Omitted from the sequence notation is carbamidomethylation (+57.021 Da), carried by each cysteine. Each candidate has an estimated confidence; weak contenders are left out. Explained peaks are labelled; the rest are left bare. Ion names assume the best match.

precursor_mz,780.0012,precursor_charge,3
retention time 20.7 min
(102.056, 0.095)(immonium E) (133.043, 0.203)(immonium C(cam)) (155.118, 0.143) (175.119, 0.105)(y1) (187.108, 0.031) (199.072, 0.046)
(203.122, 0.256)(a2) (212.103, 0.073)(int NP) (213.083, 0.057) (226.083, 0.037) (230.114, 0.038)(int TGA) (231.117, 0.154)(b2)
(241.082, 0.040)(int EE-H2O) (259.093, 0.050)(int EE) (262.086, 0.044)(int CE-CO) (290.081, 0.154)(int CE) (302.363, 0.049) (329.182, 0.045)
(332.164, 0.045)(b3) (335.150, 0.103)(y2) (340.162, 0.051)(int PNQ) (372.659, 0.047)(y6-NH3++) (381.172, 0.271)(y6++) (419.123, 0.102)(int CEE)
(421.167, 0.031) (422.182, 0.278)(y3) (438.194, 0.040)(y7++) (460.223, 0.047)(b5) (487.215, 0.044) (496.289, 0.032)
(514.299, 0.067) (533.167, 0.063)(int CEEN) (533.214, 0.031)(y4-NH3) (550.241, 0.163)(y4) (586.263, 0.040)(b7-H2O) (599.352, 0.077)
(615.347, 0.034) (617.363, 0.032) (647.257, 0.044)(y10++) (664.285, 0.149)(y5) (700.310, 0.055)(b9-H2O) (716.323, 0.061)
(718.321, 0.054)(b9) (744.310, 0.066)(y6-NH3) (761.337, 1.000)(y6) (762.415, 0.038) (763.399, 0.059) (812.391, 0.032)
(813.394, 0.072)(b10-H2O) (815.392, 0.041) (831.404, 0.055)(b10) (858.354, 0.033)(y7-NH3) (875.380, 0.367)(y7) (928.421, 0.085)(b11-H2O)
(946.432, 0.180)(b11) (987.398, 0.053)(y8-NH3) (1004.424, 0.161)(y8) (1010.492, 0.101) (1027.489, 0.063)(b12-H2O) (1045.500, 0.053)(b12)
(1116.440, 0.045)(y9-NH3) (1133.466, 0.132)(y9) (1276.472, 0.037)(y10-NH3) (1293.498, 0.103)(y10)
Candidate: VMTGAGSGGIDVCEENPNQSCR
Confidence: near certain, 99%
Also possible: none
Mods: only the fixed ones; Error: +1.4 ppm; Explained intensity: 83%; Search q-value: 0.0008

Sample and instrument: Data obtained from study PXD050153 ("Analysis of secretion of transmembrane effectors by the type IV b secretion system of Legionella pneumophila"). Derived from Legionella pneumophila. The digesting enzyme was trypsin. These are HCD spectra acquired on Q Exactive.